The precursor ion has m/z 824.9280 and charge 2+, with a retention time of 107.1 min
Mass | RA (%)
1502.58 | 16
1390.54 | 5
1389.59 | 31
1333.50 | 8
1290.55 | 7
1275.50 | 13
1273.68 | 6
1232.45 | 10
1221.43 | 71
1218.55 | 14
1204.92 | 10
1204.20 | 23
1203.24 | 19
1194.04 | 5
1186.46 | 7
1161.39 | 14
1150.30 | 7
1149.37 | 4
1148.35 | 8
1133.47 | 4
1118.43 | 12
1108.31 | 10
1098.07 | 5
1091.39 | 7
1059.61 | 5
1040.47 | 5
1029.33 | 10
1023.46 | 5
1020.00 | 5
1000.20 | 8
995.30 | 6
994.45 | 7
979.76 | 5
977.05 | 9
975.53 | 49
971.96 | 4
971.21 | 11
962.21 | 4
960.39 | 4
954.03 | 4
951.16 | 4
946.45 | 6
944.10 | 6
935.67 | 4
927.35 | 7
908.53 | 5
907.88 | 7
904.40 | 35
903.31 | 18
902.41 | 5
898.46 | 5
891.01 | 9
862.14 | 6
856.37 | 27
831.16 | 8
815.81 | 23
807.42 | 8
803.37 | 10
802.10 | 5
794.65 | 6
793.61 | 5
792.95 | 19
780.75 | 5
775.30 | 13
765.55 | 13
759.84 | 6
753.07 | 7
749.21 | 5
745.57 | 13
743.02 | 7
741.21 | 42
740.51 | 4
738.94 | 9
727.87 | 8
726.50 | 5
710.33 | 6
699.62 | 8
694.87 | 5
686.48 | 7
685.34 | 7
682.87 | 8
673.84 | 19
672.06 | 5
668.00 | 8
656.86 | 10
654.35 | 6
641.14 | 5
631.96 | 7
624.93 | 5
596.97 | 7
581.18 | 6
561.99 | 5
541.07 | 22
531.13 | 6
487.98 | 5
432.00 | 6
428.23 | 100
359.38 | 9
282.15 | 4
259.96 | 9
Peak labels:
ion	m/z
y(4)	428.23
y(5)	541.07
y(6)	654.35
y(7)	741.21
y(8)	904.40
y(9)	975.53
y(10)	1161.39
y(11)	1218.55
y(12)	1275.50
y(13)	1389.59
b(5)	487.98
b(10)	1108.31
b(11)	1221.43
b(14)	1502.58
b(10)-NH3	1091.39
b(2) or y(2)	259.96
parent-H2O 2+	815.81
y(13) isotope	1390.54
Proposed sequence: MQNGGWAYSLIPALK
Reliability: very strong
Runners-up: nothing close
Modified residues: none | Monoisotopic mass: 1647.8443 Da | Bonds covered: 11 of 14 | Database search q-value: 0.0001

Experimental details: The peptides come from proteins digested with trypsin. Note that the data were acquired on Orbitrap Fusion Lumos with CID fragmentation. Fragment m/z values are accurate only to about 0.5.